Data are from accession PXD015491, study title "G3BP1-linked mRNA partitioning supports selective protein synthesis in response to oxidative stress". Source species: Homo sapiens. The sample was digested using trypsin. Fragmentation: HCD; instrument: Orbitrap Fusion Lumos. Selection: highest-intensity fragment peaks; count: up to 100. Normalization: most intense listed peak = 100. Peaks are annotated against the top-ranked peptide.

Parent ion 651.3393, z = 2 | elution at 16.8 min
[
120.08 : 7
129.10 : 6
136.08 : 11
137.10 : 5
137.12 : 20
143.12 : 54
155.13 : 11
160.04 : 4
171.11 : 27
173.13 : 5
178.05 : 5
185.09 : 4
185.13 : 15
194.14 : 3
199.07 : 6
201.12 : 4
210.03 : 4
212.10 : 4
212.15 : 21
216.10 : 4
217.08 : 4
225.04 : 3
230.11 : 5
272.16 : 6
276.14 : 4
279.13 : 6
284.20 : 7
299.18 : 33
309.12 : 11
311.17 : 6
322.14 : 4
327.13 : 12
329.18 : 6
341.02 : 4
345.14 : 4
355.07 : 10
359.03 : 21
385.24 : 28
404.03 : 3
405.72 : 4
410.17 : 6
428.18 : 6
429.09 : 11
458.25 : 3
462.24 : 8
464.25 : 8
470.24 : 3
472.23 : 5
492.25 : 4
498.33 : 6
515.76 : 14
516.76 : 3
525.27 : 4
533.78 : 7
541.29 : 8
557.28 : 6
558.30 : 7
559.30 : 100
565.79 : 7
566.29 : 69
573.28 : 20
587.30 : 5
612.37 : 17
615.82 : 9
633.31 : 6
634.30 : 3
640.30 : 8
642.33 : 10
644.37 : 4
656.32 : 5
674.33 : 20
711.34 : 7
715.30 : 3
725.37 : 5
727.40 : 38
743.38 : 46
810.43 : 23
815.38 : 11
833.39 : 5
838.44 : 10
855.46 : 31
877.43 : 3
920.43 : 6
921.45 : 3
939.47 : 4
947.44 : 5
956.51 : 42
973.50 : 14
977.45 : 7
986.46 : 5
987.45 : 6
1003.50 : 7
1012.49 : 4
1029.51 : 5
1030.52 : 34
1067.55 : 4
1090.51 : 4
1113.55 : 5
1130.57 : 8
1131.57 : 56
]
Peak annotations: 559.30 (y5), 566.29 (y10^2), 1131.57 (y10), 143.12 (a2), 743.38 (b7), 1030.52 (y9), 299.18 (y3), 171.11 (b2), 810.43 (y7), 212.15 (y2), 137.12 (y1-H2O), 674.33 (y6), 515.76 (y9^2), 973.50 (y8), 136.08 (Y immonium), 155.13 (y1), 642.33 (prec-H2O^2), 615.82 (y11^2), 464.25 (a5), 541.29 (y5-H2O), 462.24 (y4), 1003.50 (b9), 557.28 (y10-H2O^2), 272.16 (b3), 329.18 (b4), 311.17 (b4-H2O), 472.23 (GYK[Label:13C(6)15N(2)]D internal), 986.46 (b9-NH3), 725.37 (b7-H2O), 1113.55 (y10-H2O), 173.13 (VT-CO internal), 656.32 (y6-H2O), 405.72 (y7^2), 322.14 (TGY internal), 201.12 (VT internal), 492.25 (b5), 194.14 (y2-H2O), 458.25 (TGYK[Label:13C(6)15N(2)] internal)
Sequence: AVTGYK[Label:13C(6)15N(2)]DPYSGK[Label:13C(6)15N(2)] (99%)
Formula: C46[13C]12H88N10[15N]4O19 | Theoretical neutral mass: 1300.6634 Da | Precursor error: +0.5 ppm | Matched intensity: 57% | Taxon: Homo sapiens